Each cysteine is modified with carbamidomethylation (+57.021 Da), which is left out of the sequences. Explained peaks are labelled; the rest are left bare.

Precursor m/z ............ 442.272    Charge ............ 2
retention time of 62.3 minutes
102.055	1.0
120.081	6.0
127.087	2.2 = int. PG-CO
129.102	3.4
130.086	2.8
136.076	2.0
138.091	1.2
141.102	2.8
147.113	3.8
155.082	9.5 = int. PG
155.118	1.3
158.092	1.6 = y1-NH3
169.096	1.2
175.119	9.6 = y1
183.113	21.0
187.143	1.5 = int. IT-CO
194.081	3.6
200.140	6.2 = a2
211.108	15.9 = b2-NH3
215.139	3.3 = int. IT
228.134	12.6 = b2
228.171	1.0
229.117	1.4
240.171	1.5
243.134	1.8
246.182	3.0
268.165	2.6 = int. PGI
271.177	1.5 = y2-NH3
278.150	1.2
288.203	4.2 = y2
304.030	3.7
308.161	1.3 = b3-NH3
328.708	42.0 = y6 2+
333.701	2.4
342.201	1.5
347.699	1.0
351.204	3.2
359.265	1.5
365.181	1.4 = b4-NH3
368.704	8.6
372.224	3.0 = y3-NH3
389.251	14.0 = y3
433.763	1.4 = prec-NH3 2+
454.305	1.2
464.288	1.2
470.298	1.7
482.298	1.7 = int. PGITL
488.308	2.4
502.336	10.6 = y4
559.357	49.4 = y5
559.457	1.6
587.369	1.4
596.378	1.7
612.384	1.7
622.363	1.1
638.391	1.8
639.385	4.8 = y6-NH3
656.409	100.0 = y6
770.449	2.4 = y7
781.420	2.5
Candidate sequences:
1. LNPGITLR	0.99
Modifications: none; Molecular formula: C39H70N12O11; Calculated monoisotopic mass: 882.5287 Da; Measured neutral mass: 882.529 Da; Order taken from the database: none

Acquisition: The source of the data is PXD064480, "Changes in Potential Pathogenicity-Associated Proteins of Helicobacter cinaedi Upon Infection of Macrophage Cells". Sample source (organism): Helicobacter cinaedi CCUG 18818 = ATCC BAA-847. Recorded for this sample: strain: ATCC BAA-847. Digestion of the proteins employed trypsin. Recorded on Q Exactive HF.